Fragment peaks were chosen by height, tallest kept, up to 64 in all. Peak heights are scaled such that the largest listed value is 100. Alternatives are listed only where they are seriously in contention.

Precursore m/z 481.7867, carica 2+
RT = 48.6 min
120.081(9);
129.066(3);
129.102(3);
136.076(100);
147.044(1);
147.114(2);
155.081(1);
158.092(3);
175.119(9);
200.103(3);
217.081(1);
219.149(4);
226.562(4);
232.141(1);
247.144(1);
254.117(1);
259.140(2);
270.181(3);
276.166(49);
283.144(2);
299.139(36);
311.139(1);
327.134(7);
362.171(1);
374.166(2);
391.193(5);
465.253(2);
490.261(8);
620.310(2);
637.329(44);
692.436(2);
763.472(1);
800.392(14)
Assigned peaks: b2 = 129.066, y1-H2O = 129.102, immonium Y = 136.076, y1 = 147.114, b3 = 200.103, internal-GIV = 270.181, y6 = 692.436, y7 = 763.472
Top candidate: GAAAGIVYLK
Match confidence: 0.40

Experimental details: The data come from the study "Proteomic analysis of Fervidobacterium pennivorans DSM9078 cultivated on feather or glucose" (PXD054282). The origin of the sample is Fervidobacterium pennivorans DSM 9078. Sample details: strain: DSM 9078; genome: CP003260. Digest: trypsin. The spectra were recorded on Orbitrap Exploris 480.